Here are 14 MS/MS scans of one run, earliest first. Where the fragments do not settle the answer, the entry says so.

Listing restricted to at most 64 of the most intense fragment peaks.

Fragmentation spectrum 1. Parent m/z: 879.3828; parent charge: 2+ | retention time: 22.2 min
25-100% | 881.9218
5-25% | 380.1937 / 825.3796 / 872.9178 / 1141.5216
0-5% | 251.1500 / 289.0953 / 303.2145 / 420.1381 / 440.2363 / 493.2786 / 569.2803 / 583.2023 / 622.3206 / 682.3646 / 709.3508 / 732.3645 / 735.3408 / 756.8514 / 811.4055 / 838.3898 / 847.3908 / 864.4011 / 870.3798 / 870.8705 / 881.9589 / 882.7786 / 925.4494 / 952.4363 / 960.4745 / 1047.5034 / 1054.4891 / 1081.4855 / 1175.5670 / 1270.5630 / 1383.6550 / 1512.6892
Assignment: C(+57.02)QMYQSIDQEGDK(+27.99)K, outside chance; alternatively C(+57.02)QMYQSIDQEGDKK(+27.99), outside chance
The peaks do not settle the modification site.
Observed mass: 1756.751 Da
Fragment assignments (first sequence): b2 at 289.0953 | b3 at 420.1381 | b4 at 583.2023 | y6 at 732.3645 | y12(2+) at 735.3408 | y7 at 847.3908 | precursor-H2O(2+) at 870.3798 | precursor-NH3(2+) at 870.8705 | y8 at 960.4745 | y9 at 1047.5034 | y10 at 1175.5670

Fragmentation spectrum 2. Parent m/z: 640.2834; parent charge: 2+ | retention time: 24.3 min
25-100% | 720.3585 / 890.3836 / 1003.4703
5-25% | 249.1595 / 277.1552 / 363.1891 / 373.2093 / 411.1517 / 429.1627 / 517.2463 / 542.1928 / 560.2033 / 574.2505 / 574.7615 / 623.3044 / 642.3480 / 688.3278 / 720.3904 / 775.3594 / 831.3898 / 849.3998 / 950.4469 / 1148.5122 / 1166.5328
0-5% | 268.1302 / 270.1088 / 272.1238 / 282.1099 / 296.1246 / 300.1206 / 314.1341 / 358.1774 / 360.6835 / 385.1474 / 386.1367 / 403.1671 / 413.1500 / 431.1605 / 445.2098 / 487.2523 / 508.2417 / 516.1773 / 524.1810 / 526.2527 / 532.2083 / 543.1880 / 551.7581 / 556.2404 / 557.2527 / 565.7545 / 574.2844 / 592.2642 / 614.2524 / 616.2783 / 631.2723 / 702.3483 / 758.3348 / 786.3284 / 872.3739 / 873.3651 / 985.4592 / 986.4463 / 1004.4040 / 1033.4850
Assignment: MDT(-18.01)TEPPYSEK, favoured; alternatively MD(-18.01)TTEPPYSEK, outside chance
The peaks do not settle the modification site.
Observed mass: 1278.552 Da
Fragment assignments (first sequence): int DT(-18.01)T-H2O at 282.1099 | int T(-18.01)TE-H2O at 296.1246 | int DT(-18.01)T at 300.1206 | int T(-18.01)TE at 314.1341 | int PPY at 358.1774 | y6(2+) at 360.6835 | y3 at 363.1891 | a4 at 403.1671 | b4-H2O at 413.1500 | int DT(-18.01)TE at 429.1627 | b4 at 431.1605 | int PPYS at 445.2098 | y4-H2O at 508.2417 | y9(2+) at 517.2463 | y4 at 526.2527 | a5 at 532.2083 | b5-H2O at 542.1928 | b5 at 560.2033 | y10-H2O(2+) at 565.7545 | int PPYSE at 574.2505 | y10(2+) at 574.7615 | y5 at 623.3044 | precursor-H2O(2+) at 631.2723 | y6-H2O at 702.3483 | y6 at 720.3585 | y7-H2O at 831.3898 | y7 at 849.3998 | y8 at 950.4469 | b9 at 1004.4040 | y9 at 1033.4850 | y10 at 1148.5122

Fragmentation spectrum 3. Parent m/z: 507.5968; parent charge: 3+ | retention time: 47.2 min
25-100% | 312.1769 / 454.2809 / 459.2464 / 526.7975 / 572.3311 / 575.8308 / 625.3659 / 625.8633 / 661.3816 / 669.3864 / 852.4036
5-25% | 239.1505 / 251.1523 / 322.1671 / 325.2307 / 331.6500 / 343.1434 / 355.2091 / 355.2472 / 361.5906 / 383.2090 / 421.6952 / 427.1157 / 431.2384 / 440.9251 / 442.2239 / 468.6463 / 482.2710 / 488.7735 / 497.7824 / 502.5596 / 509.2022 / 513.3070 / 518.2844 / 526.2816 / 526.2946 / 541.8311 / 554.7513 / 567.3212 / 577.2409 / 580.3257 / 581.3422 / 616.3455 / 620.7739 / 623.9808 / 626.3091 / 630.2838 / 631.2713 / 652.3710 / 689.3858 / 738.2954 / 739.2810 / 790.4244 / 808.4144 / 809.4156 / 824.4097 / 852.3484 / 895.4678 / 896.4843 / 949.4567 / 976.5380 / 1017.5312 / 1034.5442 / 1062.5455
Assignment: C(+39.99)GAVVRPEPLFHR, probable
Modifications: cyclised carbamidomethylation on C1
Matched intensity: 64%
Cleavages seen: 10 of 12
Observed mass: 1519.769 Da
Fragment assignments: y2 at 312.1769 | int VVR at 355.2472 | y11(3+) at 440.9251 | y3-NH3 at 442.2239 | y3 at 459.2464 | int VRPE at 482.2710 | y8(2+) at 526.2946 | y8(2+) isotope at 526.7975 | y9-NH3(2+) at 567.3212 | y4 at 572.3311 | y9(2+) at 575.8308 | y10-H2O(2+) at 616.3455 | y10(2+) at 625.3659 | y10(2+) isotope at 625.8633 | b6 at 626.3091 | y11-NH3(2+) at 652.3710 | y5 at 669.3864 | y12(2+) at 689.3858 | a8 at 824.4097 | b8 at 852.4036 | y7 at 895.4678 | b9 at 949.4567 | y8-NH3 at 1034.5442 | b10 at 1062.5455

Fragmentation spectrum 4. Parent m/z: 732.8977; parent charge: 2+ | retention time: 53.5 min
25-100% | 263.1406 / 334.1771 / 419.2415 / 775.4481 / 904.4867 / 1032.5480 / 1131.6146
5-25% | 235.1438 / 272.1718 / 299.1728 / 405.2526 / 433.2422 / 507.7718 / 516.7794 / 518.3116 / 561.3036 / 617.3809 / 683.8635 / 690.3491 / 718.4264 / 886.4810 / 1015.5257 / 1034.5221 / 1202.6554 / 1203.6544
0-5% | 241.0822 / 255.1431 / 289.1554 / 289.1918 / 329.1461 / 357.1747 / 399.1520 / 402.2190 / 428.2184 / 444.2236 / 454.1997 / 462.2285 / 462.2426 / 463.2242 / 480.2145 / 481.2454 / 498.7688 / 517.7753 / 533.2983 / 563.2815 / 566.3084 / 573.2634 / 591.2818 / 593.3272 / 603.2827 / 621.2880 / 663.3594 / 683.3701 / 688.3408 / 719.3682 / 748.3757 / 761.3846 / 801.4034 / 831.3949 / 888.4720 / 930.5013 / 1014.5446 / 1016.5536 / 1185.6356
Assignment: VYAVQEGTVVFPR, favoured
Observed mass: 1463.781 Da
Fragment assignments: a2 at 235.1438 | y2-NH3 at 255.1431 | b2 at 263.1406 | y2 at 272.1718 | int AVQ at 299.1728 | b3 at 334.1771 | int VQE at 357.1747 | y3-NH3 at 402.2190 | a4 at 405.2526 | y3 at 419.2415 | int AVQE at 428.2184 | b4 at 433.2422 | y9-H2O(2+) at 507.7718 | y9(2+) at 516.7794 | y4 at 518.3116 | b5 at 561.3036 | y10(2+) at 566.3084 | y11-NH3(2+) at 593.3272 | y5 at 617.3809 | y12(2+) at 683.3701 | b6 at 690.3491 | y6 at 718.4264 | y7 at 775.4481 | b8-NH3 at 831.3949 | y8-H2O at 886.4810 | y8 at 904.4867 | y9-H2O at 1014.5446 | y9-NH3 at 1015.5257 | y9 at 1032.5480 | y10 at 1131.6146 | y11-NH3 at 1185.6356 | y11 at 1202.6554 | y11 isotope at 1203.6544

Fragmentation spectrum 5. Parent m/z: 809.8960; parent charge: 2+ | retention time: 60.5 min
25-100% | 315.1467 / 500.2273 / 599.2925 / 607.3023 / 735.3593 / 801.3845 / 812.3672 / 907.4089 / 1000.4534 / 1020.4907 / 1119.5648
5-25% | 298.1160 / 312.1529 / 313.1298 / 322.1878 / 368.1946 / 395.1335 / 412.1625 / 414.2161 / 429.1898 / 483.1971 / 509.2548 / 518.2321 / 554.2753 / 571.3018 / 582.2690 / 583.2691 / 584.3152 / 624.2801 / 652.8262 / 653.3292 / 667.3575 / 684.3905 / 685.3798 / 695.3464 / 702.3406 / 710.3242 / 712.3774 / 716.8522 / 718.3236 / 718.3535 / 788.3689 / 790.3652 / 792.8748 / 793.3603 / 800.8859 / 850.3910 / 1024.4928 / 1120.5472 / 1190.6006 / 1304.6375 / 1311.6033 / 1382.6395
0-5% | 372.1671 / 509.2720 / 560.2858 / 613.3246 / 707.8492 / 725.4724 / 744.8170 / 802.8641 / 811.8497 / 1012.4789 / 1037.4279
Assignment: WQNAVLGN(+0.98)QPGMFR, secure
Modifications: deamidation on N8
Formula: C72H107N21O20S
Matched intensity: 65%
Cleavages seen: 10 of 13
Observed mass: 1617.777 Da
Fragment assignments: b2-NH3 at 298.1160 | b2 at 315.1467 | y2 at 322.1878 | b3-NH3 at 412.1625 | b3 at 429.1898 | b4-NH3 at 483.1971 | b4 at 500.2273 | y10(2+) at 560.2858 | a5 at 571.3018 | b5-NH3 at 582.2690 | b5 at 599.2925 | y5 at 607.3023 | y12(2+) at 652.8262 | y12(2+) isotope at 653.3292 | b6-NH3 at 695.3464 | b6 at 712.3774 | y13(2+) at 716.8522 | y6-NH3 at 718.3236 | y6 at 735.3593 | precursor-H2O(2+) at 800.8859 | precursor-NH3(2+) at 801.3845 | y7 at 850.3910 | y8 at 907.4089 | b9 at 1012.4789 | y9 at 1020.4907 | y10 at 1119.5648 | y11 at 1190.6006 | y12 at 1304.6375

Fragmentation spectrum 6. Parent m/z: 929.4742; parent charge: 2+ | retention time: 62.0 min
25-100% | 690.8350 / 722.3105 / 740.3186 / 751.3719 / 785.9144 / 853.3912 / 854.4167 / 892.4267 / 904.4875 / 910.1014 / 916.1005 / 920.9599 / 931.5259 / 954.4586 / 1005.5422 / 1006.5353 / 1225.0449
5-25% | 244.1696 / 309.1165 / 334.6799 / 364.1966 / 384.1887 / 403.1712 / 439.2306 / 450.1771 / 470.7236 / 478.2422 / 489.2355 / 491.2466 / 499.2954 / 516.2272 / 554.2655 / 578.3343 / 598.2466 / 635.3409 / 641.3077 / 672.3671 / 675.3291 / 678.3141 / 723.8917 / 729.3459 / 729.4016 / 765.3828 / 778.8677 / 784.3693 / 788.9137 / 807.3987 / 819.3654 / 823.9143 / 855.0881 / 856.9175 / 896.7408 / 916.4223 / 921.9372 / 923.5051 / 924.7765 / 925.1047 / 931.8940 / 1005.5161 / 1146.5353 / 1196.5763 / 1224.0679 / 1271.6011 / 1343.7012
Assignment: ASEDISHITPTQGFNIK, favoured
Observed mass: 1856.934 Da
Fragment assignments: int PTQG at 384.1887 | int SHIT at 439.2306 | b5 at 516.2272 | y5 at 578.3343 | b7-H2O at 722.3105 | b7 at 740.3186 | y14(2+) at 785.9144 | b8 at 853.3912 | y8 at 904.4875 | precursor-NH3(2+) at 920.9599 | b9 at 954.4586 | y9 at 1005.5422

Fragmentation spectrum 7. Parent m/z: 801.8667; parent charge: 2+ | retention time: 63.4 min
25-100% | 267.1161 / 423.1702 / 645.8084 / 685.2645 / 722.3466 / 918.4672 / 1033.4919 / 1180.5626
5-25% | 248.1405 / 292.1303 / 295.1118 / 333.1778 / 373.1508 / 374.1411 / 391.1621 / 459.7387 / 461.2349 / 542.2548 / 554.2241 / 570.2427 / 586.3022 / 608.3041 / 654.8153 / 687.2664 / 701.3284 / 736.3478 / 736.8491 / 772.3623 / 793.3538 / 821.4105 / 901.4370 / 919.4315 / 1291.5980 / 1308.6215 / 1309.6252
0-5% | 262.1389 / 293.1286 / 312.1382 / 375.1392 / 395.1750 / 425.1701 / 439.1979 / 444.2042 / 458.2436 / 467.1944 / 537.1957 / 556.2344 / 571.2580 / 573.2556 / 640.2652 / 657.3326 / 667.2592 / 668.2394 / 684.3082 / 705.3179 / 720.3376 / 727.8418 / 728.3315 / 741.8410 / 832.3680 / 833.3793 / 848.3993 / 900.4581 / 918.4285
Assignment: none found
Observed mass: 1601.719 Da

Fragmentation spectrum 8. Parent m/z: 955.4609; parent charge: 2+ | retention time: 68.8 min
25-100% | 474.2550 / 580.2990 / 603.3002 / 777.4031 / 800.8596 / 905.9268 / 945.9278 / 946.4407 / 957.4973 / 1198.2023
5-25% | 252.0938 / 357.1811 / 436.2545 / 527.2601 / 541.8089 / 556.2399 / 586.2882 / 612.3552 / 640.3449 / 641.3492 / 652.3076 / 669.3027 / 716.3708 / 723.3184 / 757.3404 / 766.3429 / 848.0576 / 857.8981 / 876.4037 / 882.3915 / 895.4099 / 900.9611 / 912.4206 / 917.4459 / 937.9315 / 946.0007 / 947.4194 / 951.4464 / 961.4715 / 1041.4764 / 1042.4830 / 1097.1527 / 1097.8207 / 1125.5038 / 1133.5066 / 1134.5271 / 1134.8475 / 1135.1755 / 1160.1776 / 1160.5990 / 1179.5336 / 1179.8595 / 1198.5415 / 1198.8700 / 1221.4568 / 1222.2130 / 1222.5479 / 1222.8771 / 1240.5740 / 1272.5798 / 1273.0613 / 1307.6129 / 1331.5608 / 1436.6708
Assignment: VPISGWHGDNMIEPTEK, secure
Modifications: none
Formula: C84H128N22O27S
Matched intensity: 43%
Cleavages seen: 10 of 16
Observed mass: 1908.907 Da
Fragment assignments: b5-H2O at 436.2545 | y4 at 474.2550 | y5 at 603.3002 | b6 at 640.3449 | y6 at 716.3708 | y13(2+) at 757.3404 | b7 at 777.4031 | y14(2+) at 800.8596 | b16(2+) at 882.3915 | y16(2+) at 905.9268 | precursor-H2O(2+) at 946.4407 | y8 at 961.4715 | y10 at 1133.5066 | b12 at 1307.6129 | b13 at 1436.6708

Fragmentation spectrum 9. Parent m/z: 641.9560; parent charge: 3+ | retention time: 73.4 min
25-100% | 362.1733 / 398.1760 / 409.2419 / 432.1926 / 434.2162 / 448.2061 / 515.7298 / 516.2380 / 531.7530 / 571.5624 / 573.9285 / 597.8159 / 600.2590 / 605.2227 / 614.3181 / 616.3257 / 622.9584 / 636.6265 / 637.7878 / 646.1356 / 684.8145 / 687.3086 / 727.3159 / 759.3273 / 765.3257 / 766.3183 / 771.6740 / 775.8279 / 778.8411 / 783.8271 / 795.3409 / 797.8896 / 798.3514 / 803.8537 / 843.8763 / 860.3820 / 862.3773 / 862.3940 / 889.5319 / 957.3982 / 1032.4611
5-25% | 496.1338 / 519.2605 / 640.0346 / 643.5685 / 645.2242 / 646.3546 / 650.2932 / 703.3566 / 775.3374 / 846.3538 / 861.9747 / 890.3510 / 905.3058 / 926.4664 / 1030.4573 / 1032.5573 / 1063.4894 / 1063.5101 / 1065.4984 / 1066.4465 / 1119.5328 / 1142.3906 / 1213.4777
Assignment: GFIGPGIDVPAPDMGTGER with a calcium ion in place of two protons (+37.947 Da); the site is not settled, probable
Observed mass: 1922.846 Da
Fragment assignments: y10(2+) at 515.7298 | y5 at 519.2605 | y17(3+) at 573.9285 | y6 at 650.2932 | y7 at 765.3257 | y15-H2O(2+) at 766.3183 | y15(2+) at 775.3374 | b8 at 795.3409 | y16(2+) at 803.8537 | y17(2+) at 860.3820 | y8 at 862.3773 | y10 at 1030.4573

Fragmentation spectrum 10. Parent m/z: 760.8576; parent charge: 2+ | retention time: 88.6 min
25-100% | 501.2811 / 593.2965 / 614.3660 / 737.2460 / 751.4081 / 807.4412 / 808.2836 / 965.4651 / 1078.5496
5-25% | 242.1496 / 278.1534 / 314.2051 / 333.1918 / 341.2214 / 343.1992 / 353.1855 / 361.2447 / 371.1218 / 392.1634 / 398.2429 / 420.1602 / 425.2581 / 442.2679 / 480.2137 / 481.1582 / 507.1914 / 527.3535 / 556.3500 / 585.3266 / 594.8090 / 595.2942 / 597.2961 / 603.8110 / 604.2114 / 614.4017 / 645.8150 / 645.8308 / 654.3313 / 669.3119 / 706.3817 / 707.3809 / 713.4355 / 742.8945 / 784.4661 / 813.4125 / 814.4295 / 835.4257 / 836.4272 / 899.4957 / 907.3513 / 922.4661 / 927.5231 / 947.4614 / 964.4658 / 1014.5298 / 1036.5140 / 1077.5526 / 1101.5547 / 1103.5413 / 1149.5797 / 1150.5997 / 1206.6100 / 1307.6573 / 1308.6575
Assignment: C(+39.99)IYSDDAVLPAWK, favoured
Observed mass: 1519.701 Da
Fragment assignments: y2 at 333.1918 | a3 at 392.1634 | b3 at 420.1602 | int YSDD at 481.1582 | y4 at 501.2811 | b4 at 507.1914 | b5-H2O at 604.2114 | y5 at 614.3660 | y6 at 713.4355 | b6 at 737.2460 | y7 at 784.4661 | b7 at 808.2836 | y8 at 899.4957 | b8 at 907.3513 | y9 at 1014.5298 | y10 at 1101.5547

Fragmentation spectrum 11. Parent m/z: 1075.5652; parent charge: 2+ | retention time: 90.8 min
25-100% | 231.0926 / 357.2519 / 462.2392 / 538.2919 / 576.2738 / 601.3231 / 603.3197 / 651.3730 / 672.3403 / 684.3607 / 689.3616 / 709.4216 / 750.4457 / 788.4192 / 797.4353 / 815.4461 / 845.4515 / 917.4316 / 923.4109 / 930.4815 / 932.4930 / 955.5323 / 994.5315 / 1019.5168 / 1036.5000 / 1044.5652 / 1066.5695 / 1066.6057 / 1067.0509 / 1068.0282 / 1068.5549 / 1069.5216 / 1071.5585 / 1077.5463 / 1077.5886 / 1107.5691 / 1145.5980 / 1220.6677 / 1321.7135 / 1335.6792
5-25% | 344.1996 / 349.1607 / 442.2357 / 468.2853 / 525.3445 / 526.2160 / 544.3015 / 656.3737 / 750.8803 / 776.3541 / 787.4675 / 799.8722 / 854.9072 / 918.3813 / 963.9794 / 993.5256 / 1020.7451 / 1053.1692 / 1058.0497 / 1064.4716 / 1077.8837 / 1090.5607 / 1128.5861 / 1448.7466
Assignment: LTGLSETLDINENVLDYIK, secure
Modifications: none
Formula: C95H156N22O34
Matched intensity: 33%
Cleavages seen: 9 of 18
Observed mass: 2149.116 Da
Fragment assignments: y4 at 538.2919 | b6 at 601.3231 | y5 at 651.3730 | b7-H2O at 684.3607 | y6 at 750.4457 | b8-H2O at 797.4353 | b8 at 815.4461 | b9 at 930.4815 | y8 at 993.5256 | precursor-H2O(2+) at 1066.5695 | precursor-NH3(2+) at 1067.0509 | y9-NH3 at 1090.5607 | y9 at 1107.5691 | y10 at 1220.6677 | y11 at 1335.6792 | y12 at 1448.7466

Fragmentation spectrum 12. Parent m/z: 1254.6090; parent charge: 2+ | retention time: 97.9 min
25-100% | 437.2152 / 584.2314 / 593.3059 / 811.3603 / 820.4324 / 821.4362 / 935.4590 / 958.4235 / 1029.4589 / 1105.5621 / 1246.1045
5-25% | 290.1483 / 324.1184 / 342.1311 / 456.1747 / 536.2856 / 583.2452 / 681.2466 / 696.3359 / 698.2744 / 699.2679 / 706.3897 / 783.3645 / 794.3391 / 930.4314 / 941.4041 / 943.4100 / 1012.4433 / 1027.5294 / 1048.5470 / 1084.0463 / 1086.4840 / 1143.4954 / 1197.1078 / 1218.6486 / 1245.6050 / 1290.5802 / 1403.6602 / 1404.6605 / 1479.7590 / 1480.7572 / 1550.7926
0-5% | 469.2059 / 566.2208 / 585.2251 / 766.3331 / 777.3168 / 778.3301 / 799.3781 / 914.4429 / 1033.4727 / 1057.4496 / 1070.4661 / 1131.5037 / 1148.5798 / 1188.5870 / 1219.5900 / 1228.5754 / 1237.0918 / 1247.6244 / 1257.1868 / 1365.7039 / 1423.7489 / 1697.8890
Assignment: unidentified
Observed mass: 2507.203 Da

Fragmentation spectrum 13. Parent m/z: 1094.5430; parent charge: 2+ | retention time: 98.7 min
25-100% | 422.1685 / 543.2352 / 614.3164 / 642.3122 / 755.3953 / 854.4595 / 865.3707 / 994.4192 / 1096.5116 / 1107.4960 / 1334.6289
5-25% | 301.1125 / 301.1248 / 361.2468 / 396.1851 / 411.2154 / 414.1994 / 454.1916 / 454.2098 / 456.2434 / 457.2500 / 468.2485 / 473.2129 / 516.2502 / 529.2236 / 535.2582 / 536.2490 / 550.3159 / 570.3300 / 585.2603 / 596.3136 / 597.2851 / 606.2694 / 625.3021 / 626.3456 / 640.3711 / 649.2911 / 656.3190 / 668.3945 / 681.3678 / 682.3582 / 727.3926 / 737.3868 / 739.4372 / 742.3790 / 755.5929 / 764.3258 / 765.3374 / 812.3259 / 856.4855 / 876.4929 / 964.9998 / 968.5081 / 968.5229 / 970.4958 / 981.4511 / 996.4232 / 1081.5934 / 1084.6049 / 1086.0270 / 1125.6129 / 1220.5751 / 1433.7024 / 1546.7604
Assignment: no reliable match
Observed mass: 2187.071 Da

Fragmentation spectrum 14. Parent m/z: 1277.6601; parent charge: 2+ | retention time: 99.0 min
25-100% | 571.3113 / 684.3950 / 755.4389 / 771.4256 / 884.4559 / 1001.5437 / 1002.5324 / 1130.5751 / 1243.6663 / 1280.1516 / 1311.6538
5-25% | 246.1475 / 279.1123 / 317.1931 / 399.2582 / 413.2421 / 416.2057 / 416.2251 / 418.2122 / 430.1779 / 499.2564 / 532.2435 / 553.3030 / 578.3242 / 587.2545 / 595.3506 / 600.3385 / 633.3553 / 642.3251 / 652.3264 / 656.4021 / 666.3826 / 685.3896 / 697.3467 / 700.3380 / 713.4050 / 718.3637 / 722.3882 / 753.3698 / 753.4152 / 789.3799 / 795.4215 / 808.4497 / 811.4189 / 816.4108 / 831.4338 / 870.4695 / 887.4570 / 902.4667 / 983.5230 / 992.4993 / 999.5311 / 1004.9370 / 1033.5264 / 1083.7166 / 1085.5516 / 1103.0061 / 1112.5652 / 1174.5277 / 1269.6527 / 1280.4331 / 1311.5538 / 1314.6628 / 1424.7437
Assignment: unknown
Observed mass: 2553.306 Da

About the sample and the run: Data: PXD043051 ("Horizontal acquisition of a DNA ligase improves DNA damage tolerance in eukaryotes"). The analysed material came from Adineta vaga. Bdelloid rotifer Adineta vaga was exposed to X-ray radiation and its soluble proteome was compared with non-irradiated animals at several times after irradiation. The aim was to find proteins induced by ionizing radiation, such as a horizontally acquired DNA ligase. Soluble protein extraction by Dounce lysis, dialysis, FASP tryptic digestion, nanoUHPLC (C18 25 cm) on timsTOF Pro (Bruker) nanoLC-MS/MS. The sample was digested using trypsin. These spectra were measured on timsTOF Pro.